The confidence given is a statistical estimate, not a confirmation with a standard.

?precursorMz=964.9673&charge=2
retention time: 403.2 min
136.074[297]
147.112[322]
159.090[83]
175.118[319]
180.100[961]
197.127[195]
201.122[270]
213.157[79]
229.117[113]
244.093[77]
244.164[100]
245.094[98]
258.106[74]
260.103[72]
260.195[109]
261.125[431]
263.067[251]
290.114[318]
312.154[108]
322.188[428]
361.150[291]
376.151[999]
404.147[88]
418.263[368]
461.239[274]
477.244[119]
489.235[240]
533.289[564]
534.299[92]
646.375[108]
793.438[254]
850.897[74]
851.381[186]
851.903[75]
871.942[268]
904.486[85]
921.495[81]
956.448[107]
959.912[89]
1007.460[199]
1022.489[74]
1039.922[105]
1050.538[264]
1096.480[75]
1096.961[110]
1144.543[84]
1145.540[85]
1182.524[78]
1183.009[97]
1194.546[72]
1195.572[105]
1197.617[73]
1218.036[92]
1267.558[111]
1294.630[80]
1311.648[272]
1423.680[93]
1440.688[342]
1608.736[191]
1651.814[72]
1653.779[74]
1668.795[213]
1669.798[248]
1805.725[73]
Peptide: IM(+15.99)DIENFEQFLN(+0.98)GTIK, firm
Formula: C86H133N19O29S
Theoretical neutral mass: 1927.9237 Da
Precursor mass error: -1.9 ppm
Explained intensity: 52%
Bonds covered: 12 of 15
Order not shown by the fragments: I1-M2, N6-F7, G13-T14
Assigned peaks: 147.112 [y1], 197.127 [b2-CH4SO], 201.122 [DI-CO internal], 229.117 [DI internal], 244.093 [EN internal], 258.106 [EQ internal], 260.195 [y2], 261.125 [b2], 263.067 [M(+15.99)D internal], 312.154 [b3-CH4SO], 376.151 [b3], 418.263 [y4], 461.239 [a4], 489.235 [b4], 533.289 [y5], 646.375 [y6], 793.438 [y7], 921.495 [y8], 956.448 [p-NH3²⁺], 1050.538 [y9], 1294.630 [y11-NH3], 1311.648 [y11], 1440.688 [y12], 1668.795 [y14], 1669.798 [y14+i]

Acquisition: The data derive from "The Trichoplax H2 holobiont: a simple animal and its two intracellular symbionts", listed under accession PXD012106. The sample was obtained from Trichoplax sp. H2. Sample details: material: whole animals. The peptides result from digestion with trypsin. Setup: Q Exactive, HCD.